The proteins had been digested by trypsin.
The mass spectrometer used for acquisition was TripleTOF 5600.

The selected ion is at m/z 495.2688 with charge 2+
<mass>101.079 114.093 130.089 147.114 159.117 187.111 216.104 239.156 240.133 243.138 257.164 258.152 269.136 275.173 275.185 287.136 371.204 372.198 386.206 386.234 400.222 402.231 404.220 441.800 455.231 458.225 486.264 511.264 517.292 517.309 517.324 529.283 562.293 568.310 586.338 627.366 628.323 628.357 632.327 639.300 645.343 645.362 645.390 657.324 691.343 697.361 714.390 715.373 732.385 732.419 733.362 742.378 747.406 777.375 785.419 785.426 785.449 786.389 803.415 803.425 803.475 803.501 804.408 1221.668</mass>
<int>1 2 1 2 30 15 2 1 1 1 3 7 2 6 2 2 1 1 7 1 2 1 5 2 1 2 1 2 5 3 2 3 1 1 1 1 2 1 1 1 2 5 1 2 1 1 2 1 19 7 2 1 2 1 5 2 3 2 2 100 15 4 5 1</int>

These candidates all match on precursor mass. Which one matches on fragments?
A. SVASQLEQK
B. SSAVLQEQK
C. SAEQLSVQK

Option A: SVASQLEQK. Matches (b and y ions) = 12 for A, 6 for B and 3 for C.

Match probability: 0.99
Ion assignments: {"803.425": "y7", "159.117": "a2", "732.385": "y6", "187.111": "b2", "258.152": "b3", "386.206": "y3-H2O", "275.173": "y2", "517.292": "y4", "404.220": "y3", "645.362": "y5", "785.419": "y7-H2O", "257.164": "y2-H2O", "628.323": "y5-NH3", "216.104": "SQ internal", "287.136": "ASQ internal", "400.222": "ASQL internal", "786.389": "y7-NH3", "714.390": "y6-H2O", "458.225": "SQLE internal", "147.114": "y1", "240.133": "b3-H2O", "243.138": "LE internal", "627.366": "y5-H2O", "568.310": "b6-H2O", "486.264": "prec-H2O++", "715.373": "b7", "586.338": "b6", "455.231": "b5-H2O", "697.361": "b7-H2O", "130.089": "y1-NH3", "402.231": "y7++"}